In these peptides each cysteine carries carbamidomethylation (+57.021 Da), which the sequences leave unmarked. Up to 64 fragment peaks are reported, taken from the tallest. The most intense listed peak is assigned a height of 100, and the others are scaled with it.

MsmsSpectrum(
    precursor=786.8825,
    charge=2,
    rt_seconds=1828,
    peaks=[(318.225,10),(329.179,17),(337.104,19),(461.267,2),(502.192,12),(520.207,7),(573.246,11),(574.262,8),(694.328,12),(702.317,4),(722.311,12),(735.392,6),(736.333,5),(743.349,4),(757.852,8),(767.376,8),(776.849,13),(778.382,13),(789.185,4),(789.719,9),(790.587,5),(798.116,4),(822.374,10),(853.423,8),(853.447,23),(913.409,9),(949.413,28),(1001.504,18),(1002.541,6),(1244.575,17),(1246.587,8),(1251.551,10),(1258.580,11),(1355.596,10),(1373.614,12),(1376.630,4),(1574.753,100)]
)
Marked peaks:
461.27  y5
853.45  y8 +TQY
1244.58  y11 +EDF
1373.61  y12 +E
329.18  b3 +AKE
573.25  b5 +ED
949.41  b8 +FTQ
1355.60  b12
Hits:
* AKEEDFTQYGSVAK: confident, 99%
Elemental formula: C69H105N17O25
Theoretical neutral mass: 1571.7468 Da
Error: +2.3 ppm
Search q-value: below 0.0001
Observed mass: 1571.750 Da
Order taken from the database: A1-K2, E4-D5, T7-Q8, G10-V12, A13-K14

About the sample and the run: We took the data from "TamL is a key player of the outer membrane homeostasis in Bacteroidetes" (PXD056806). The sample originates from Flavobacterium johnsoniae. Sample conditions: medium: CYE medium. Digestion enzyme: trypsin. Which instrument? timsTOF Pro.